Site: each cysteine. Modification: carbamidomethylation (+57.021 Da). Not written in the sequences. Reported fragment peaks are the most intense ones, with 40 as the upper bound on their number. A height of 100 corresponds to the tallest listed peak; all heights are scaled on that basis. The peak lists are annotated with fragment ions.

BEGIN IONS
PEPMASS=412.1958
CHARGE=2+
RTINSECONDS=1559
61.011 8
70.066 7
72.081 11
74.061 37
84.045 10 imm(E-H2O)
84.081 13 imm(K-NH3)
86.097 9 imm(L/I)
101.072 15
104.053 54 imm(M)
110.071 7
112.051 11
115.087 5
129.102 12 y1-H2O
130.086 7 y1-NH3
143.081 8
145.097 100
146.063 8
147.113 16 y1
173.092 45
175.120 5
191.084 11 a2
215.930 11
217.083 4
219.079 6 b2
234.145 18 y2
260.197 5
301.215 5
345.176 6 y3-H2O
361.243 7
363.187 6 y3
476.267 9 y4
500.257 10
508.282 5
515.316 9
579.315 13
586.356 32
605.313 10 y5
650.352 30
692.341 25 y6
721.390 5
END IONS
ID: MSEIESK - high, 99%
Theoretical neutral mass: 822.3793 Da | Error: -2.8 ppm | Matched intensity: 34% | Cleavages seen: 6 of 6 | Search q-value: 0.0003
Likely interfering peptide: TAAAM[+15.9949]TLK (2+), giving b2 (173.092) | y2 (260.197) | y3 (361.243) | y4 (508.282) | y5 (579.315) | y6 (650.352) | y7 (721.390)

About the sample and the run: Source species: Segatella baroniae B14. Sample details: strain: B14; material: cells; medium: M2-B. Enzyme used for proteolysis: trypsin. Measured on Q Exactive HF (HCD).